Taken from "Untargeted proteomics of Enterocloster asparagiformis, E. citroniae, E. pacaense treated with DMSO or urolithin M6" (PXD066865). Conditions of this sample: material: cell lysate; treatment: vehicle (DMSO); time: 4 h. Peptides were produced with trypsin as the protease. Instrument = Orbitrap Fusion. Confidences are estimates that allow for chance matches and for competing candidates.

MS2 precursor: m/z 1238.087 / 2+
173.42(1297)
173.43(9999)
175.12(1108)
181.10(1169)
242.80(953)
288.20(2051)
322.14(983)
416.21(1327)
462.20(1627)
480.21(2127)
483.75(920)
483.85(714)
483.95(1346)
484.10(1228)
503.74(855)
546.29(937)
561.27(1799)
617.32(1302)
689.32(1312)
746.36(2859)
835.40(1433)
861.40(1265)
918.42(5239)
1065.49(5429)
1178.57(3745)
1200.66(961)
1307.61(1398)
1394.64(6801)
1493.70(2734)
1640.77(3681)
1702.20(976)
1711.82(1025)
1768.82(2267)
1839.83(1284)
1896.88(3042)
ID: AYSSAVGAGAFVSEIFGDEAEELR - 50% or AYSSAVGAGAFVSELFGDEAEELR - 50%
I/L variants: identical fragment masses.
Matched peaks, taking the likeliest candidate:
1394.64,y(12)
1065.49,y(9)
918.42,y(8)
1178.57,y(10)
1640.77,y(14)
1896.88,y(18)
746.36,y(6)
1493.70,y(13)
1768.82,y(16)
480.21,b(5)
288.20,y(2)
561.27,b(6)-H2O
462.20,b(5)-H2O
835.40,b(10)
1307.61,y(11)
689.32,b(8)-H2O
617.32,y(5)
861.40,y(7)
175.12,y(1)
1711.82,y(15)
322.14,b(3)
546.29,y(4)